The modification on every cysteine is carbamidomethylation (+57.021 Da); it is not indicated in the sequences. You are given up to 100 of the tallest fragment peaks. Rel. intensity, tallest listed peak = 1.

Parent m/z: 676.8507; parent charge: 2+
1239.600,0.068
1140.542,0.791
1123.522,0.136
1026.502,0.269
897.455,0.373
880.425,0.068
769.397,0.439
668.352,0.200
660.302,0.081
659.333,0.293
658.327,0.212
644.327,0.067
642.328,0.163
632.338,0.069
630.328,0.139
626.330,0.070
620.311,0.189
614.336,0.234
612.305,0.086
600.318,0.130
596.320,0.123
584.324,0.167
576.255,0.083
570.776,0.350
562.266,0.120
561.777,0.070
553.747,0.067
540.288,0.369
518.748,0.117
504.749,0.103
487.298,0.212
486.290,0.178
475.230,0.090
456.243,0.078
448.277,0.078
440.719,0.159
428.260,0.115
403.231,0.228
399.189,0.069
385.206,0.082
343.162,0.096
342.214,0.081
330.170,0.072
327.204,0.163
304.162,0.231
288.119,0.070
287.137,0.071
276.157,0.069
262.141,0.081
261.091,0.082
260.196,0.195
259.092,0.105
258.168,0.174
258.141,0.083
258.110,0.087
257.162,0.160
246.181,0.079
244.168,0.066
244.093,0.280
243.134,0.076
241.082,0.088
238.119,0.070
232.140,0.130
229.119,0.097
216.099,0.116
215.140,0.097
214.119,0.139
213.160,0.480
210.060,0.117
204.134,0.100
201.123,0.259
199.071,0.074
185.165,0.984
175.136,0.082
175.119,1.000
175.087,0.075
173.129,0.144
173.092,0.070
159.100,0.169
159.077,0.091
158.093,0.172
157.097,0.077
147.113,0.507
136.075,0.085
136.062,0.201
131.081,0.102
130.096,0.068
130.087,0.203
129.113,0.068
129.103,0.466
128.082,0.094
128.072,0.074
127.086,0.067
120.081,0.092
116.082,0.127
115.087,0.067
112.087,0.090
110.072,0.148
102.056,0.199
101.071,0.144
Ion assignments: [(175.119, "y1 +R"), (304.162, "y2 +E"), (403.231, "y3 +V"), (540.288, "y4 +H"), (668.352, "y5 +Q"), (769.397, "y6 +T"), (385.206, "y6 2+"), (897.455, "y7 +Q"), (1026.502, "y8 +E"), (1140.542, "y9 +N"), (570.776, "y9 2+"), (1239.600, "y10 +V"), (620.311, "y10 2+"), (213.160, "b2 +IV"), (327.204, "b3 +N"), (456.243, "b4 +E"), (158.093, "y1-NH3"), (287.137, "y2-NH3"), (880.425, "y7-NH3"), (440.719, "y7-NH3 2+"), (504.749, "y8-H2O 2+"), (1123.522, "y9-NH3"), (561.777, "y9-H2O 2+"), (562.266, "y9-NH3 2+"), (185.165, "a2"), (201.123, "VE-CO internal"), (214.119, "VN internal"), (216.099, "NE-CO internal"), (229.119, "VE internal"), (244.093, "NE internal"), (258.110, "EQ internal"), (343.162, "VNE internal"), (101.071, "immonium Q"), (102.056, "immonium E"), (110.072, "immonium H"), (112.087, "immonium R-NH3"), (129.113, "immonium R")]
Call: IVNEQTQHVER (firm, 99%)
Modifications: none
Calculated mass: 1351.6844 Da
Intensity explained: 53%
Cleavages seen: 10 of 10
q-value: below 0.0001
Source protein: Protein containing ALS2cr12 (ALS2CR12) signature (pals-14, G5ED04)
Measured neutral mass: 1351.687 Da

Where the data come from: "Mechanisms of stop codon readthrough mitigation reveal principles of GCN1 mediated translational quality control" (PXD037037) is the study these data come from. Species listed for the study: Caenorhabditis elegans and Homo sapiens. The protease here was trypsin. MS2 spectra: HCD, acquired on Q Exactive HF.